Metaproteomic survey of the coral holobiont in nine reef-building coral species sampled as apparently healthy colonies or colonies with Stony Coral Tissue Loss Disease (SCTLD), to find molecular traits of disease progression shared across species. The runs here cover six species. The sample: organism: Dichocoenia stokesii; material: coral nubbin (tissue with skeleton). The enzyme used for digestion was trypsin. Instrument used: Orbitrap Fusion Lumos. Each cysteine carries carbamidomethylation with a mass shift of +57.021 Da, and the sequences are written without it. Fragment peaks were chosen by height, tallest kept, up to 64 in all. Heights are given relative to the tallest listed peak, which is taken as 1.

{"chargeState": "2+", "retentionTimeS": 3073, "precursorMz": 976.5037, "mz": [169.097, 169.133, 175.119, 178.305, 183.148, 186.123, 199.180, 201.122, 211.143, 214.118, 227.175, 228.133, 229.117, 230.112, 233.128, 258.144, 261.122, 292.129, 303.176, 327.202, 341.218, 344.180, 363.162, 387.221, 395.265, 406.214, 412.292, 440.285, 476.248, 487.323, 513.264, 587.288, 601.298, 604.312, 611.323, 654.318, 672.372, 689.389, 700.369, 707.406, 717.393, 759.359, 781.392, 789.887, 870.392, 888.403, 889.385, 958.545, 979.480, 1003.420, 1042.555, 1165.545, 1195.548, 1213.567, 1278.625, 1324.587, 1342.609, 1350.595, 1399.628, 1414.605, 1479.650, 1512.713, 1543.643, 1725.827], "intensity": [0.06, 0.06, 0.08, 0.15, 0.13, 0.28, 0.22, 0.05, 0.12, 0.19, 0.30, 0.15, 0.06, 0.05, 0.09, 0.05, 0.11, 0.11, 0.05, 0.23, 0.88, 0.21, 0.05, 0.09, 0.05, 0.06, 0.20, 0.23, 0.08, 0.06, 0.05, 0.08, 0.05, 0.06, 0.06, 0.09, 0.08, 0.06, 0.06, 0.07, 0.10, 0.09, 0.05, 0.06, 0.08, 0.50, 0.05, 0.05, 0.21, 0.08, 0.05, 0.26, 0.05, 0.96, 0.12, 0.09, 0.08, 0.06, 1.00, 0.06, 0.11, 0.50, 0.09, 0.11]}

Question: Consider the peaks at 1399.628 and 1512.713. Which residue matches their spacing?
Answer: The difference is 113.085, which corresponds to leucine or isoleucine (L/I), residue mass 113.084.

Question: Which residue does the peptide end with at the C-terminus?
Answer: D, aspartate.

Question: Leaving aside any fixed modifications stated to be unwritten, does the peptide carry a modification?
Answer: None.

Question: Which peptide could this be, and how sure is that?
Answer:
* IINVIGEPIDERGPVDTD - 99%

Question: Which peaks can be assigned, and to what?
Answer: 759.359 -> y7; 888.403 -> y8; 1213.567 -> y11; 1342.609 -> y12; 1399.628 -> y13; 1512.713 -> y14; 1725.827 -> y16; 227.175 -> b2; 341.218 -> b3; 440.285 -> b4; 870.392 -> y8-H2O; 1195.548 -> y11-H2O; 1324.587 -> y12-H2O; 199.180 -> a2; 412.292 -> a4; 183.148 -> internal PI-CO; 186.123 -> internal NV-CO; 201.122 -> internal ID-CO; 211.143 -> internal PI; 214.118 -> internal NV; 228.133 -> internal IN; 229.117 -> internal ID; 327.202 -> internal INV

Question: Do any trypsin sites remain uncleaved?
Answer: The missed-cleavage count is 1, with no cut after R12.

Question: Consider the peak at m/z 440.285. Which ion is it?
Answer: Assignment for m/z 440.285: b4, i.e. the first 4 residues (IINV), charge 1+.

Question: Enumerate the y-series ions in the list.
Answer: y7, y8, y11, y12, y13, y14 and y16.

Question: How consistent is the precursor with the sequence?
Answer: Theory gives m/z 976.5022; the error is then +1.5 ppm.